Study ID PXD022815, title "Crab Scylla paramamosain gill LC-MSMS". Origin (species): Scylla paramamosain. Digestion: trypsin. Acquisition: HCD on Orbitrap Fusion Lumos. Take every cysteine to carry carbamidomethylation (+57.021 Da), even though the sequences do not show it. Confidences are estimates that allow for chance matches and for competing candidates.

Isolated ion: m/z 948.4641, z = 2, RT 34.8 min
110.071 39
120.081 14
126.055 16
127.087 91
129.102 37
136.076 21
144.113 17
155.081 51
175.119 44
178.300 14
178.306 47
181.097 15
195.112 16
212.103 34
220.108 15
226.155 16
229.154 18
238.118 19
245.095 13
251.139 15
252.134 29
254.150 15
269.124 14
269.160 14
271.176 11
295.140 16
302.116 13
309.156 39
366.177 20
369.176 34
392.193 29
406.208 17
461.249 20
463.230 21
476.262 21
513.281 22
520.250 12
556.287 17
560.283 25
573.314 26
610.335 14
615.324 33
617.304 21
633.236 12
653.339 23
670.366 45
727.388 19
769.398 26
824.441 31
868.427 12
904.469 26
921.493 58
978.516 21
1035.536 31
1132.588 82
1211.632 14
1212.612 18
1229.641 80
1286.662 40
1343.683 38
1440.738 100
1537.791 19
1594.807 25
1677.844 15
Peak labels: 175.12: y1 +R | 476.26: y4 +PFG | 573.31: y5 +P | 670.37: y6 +P | 727.39: y7 +G | 824.44: y8 +P | 921.49: y9 +P | 978.52: y10 +G | 1035.54: y11 +G | 1132.59: y12 +P | 1229.64: y13 +P | 615.32: y13^2 | 1286.66: y14 +G | 1343.68: y15 +G | 1440.74: y16 +P | 1537.79: y17 +P | 769.40: y17^2 | 1594.81: y18 +G | 155.08: b2 +GP | 302.12: b3 +M[Oxidation] | 556.29: y5-NH3 | 653.34: y6-NH3 | 904.47: y9-NH3 | 1212.61: y13-NH3 | 1677.84: y19-CH4SO | 238.12: b3-CH4SO | 295.14: b4-CH4SO | 392.19: b5-CH4SO | 127.09: a2 | 195.11: int(PP) | 212.10: int(PGG) | 245.10: int(PM[Oxidation]) | 252.13: int(GPP) | 309.16: int(GPPG) | 406.21: int(PPGGP) | 463.23: int(PGGPPG) | 120.08: imm F
ID: GPM[Oxidation]GPPGGPPGGPPGPPPFGR - 99%
Chemical formula: C86H126N24O23S
Precursor mass error: -0.6 ppm
Backbone bonds with an ion: 17 of 20
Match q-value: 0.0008
Protein match: K Homology domain-containing protein (O3P69_000848, A0AAW0USV5)
Residues the ladder does not order: G1-P2, P18-G20